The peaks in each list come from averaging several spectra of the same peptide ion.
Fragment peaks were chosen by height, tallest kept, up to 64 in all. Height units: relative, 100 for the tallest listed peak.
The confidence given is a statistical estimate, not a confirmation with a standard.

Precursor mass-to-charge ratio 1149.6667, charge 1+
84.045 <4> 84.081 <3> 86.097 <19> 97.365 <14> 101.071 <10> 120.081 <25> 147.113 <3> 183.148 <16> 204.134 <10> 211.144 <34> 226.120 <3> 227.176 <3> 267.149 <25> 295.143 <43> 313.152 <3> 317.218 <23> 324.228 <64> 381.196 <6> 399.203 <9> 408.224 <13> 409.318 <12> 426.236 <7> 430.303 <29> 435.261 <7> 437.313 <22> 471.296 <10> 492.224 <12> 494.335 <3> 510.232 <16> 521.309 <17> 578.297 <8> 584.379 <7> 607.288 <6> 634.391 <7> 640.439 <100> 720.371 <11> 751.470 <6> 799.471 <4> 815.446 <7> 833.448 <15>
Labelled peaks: 147.113: y1, 204.134: y2, 317.218: y3, 430.303: y4, 640.439: y6, 295.143: b2, 510.232: b4, 607.288: b5, 720.371: b6, 833.448: b7, 751.470: y7-17, 815.446: b7-18, 267.149: a2, 183.148: PL-28 internal, 211.144: PL internal, 226.120: QP internal, 227.176: LL internal, 313.152: SQP internal, 324.228: PLL internal, 426.236: SQPL internal, 437.313: PLLL internal, 494.335: PLLLG internal, 84.045: Imm-Q-17, 84.081: Imm-K-17, 86.097: Imm-L/I, 101.071: Imm-Q, 120.081: Imm-F
Candidate: FFSQPLLLGK
Confidence: near certain
Also possible: none found
Modified residues: none
Formula: C57H88N12O13
Explained intensity: 80%
Protein: Malate dehydrogenase (mdh, P61889)
Location: 263-272
Residues whose order the peaks leave open: S3-Q4

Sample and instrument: Organism of origin: Escherichia coli. Ion dissociation was performed by HCD.